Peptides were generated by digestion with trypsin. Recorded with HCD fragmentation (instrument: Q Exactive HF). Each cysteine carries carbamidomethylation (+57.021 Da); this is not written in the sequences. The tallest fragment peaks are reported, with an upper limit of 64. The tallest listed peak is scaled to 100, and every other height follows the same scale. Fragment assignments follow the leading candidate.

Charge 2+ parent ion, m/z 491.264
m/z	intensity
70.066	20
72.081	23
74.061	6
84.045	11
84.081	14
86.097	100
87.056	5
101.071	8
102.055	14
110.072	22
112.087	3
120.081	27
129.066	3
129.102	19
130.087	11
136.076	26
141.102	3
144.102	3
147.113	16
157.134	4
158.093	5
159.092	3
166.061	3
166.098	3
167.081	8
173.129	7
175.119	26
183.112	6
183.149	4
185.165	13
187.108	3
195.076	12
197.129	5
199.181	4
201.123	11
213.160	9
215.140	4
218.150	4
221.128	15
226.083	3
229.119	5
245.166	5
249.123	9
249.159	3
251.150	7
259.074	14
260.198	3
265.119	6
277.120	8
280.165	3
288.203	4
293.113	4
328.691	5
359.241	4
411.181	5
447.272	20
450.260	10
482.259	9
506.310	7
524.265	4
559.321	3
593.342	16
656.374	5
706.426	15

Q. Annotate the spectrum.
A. {"y1": 175.12, "y2": 288.20, "y3": 359.24, "y4": 506.31, "y5": 593.34, "y6": 706.43, "y1-NH3": 158.09, "b2-NH3": 259.07, "a1": 101.07, "precursor-H2O++": 482.26, "immonium Q-NH3": 84.05, "immonium L/I": 86.10, "immonium R-NH3": 112.09, "immonium F": 120.08}

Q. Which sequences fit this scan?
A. QM[Oxidation]LSFAIR (near certain)

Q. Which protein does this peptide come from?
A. Nose resistant to fluoxetine protein 6 (nrf-6, Q09225, Caenorhabditis elegans), residues 267 to 274.

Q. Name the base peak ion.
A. m/z 86.097 is labelled immonium L/I, which refers to the immonium ion of leucine or isoleucine.